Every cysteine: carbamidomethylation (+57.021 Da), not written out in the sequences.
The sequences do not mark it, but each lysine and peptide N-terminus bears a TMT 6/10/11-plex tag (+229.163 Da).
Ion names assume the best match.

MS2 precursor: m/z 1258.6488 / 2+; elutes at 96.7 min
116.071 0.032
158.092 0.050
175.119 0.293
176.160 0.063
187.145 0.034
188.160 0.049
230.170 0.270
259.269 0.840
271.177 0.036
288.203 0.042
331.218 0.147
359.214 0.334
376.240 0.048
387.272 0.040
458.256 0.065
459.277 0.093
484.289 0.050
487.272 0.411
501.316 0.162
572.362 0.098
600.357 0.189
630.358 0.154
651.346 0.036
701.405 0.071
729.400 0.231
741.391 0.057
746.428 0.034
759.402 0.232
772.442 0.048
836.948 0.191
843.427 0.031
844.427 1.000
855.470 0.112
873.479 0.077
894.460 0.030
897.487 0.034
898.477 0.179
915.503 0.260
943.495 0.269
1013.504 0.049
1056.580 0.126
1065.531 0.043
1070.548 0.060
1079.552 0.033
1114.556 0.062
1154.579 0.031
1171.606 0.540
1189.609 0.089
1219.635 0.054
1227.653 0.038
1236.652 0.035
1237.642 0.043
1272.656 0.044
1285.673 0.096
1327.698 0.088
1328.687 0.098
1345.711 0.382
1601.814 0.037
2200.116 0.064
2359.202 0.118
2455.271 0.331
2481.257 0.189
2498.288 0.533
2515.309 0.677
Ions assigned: [(175.119, "y1 +R"), (288.203, "y2 +L"), (387.272, "y3 +V"), (501.316, "y4 +N"), (630.358, "y5 +E"), (759.402, "y6 +E"), (915.503, "y7 +R"), (1345.711, "y11"), (836.948, "y14(2+) +VLD"), (894.460, "y15(2+) +D"), (1079.552, "y18(2+) +QLE"), (359.214, "b1 +E"), (487.272, "b2 +Q"), (600.357, "b3 +L"), (729.400, "b4 +E"), (844.427, "b5 +D"), (943.495, "b6 +V"), (1056.580, "b7 +L"), (1171.606, "b8 +D"), (1272.656, "b9 +T"), (1601.814, "b12 +LTD"), (1065.531, "b16(2+)"), (158.092, "y1-NH3"), (271.177, "y2-NH3"), (484.289, "y4-NH3"), (741.391, "y6-H2O"), (897.487, "y7-H2O"), (898.477, "y7-NH3"), (1013.504, "y8-NH3"), (1114.556, "y9-NH3"), (1327.698, "y11-H2O"), (1328.687, "y11-NH3"), (1070.548, "y18-H2O(2+)"), (1154.579, "b8-NH3"), (331.218, "a1"), (459.277, "a2"), (572.362, "a3"), (701.405, "a4"), (230.170, "tag ion")]
Call: EQLEDVLDTLTDREENVLR 99%
PTMs: only the fixed ones | Calculated mass: 2515.2969 Da | Precursor mass error: -5.5 ppm | Bond coverage: 16 of 18 | Protein match: RNA polymerase sigma factor SigA (sigA, P06224) | Protein positions: 301-319 | Taxon: Bacillus subtilis | Measured neutral mass: 2515.283 Da | Residues whose order the peaks leave open: L10-D12

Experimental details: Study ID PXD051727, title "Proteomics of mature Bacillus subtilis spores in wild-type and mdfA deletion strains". Sample: Bacillus subtilis PY79. Recorded for this sample: strain: PY79; material: mature spores; extract: high pH reversed-phase peptide fraction; fraction: 1. The sample was digested using trypsin. The instrument used was Orbitrap Fusion.